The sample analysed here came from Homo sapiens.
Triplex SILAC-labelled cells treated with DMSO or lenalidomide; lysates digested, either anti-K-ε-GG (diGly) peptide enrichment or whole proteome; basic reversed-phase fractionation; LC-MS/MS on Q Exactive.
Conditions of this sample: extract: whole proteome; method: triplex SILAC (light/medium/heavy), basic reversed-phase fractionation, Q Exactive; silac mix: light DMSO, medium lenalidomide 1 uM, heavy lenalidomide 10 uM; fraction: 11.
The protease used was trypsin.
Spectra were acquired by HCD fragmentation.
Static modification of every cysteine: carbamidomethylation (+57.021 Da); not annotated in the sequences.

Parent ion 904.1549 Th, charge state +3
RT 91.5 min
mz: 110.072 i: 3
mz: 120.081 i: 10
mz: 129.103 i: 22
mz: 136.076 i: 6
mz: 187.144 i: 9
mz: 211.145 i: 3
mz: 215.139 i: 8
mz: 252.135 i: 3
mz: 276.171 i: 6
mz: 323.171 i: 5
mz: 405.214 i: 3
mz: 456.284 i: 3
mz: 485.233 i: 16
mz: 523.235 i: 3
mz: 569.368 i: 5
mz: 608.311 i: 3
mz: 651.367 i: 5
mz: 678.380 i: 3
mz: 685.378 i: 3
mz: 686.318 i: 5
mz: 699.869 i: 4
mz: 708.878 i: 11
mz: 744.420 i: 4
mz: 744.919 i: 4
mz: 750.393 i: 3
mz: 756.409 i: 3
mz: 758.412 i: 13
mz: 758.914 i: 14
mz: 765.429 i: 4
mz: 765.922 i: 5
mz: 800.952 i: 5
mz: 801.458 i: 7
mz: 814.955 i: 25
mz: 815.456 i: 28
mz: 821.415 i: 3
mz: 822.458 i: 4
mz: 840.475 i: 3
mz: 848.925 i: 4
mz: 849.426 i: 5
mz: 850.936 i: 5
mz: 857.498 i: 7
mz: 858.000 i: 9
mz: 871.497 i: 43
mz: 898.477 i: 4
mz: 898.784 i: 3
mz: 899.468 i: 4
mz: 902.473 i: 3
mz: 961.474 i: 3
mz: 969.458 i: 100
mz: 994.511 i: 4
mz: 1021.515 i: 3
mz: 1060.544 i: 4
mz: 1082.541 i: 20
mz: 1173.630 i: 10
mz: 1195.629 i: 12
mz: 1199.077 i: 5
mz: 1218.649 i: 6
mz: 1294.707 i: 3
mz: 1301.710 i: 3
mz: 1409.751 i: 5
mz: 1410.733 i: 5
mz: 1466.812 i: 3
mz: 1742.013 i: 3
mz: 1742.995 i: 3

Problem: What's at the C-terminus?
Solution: Arginine, R.

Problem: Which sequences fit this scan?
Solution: FKEEGVRDVLKDVLLPWYNAYR [almost certain, 99%]

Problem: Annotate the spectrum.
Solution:
- Imm-F, 120.081
- Imm-Y, 136.076
- int(LP), 211.145
- b2, 276.171
- b3, 405.214
- int(DVLK), 456.284
- y7++, 485.233
- b11++, 651.367
- b12-H2O++, 699.869
- b12++, 708.878
- b13++, 758.412
- b13++ iso1, 758.914
- b14++, 814.955
- b14++ iso1, 815.456
- b15++, 871.497
- precursor-NH3+++, 898.477
- b8, 961.474
- y7, 969.458
- b9, 1060.544
- y8, 1082.541
- b10, 1173.630
- y9, 1195.629
- y10, 1294.707
- b11, 1301.710